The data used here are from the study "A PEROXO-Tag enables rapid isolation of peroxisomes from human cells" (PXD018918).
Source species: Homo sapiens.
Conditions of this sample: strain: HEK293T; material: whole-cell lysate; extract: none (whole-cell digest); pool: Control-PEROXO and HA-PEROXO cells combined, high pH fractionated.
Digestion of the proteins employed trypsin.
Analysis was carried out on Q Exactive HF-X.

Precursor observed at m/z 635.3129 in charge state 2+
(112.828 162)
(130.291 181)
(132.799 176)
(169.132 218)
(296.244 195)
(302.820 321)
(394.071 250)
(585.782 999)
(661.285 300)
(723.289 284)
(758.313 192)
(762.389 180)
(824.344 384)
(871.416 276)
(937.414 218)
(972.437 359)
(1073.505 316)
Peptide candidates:
#1 VPTTLAEYC[+45.9877]VK | 0.99
PTMs: methylthio (MMTS) blocking on C9 | Molecular formula: C56H92N12O17S2 | Precursor mass error: -2.5 ppm | Bonds covered: 5 of 10 | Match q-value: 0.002 | Protein match: Ubiquitin-conjugating enzyme E2 R1 (CDC34, P49427) | Protein positions: 183-193 | Observed mass: 1268.611 Da
Identified fragments: 169.132 -> a2; 585.782 -> y10^2+; 758.313 -> y6; 871.416 -> y7; 972.437 -> y8; 1073.505 -> y9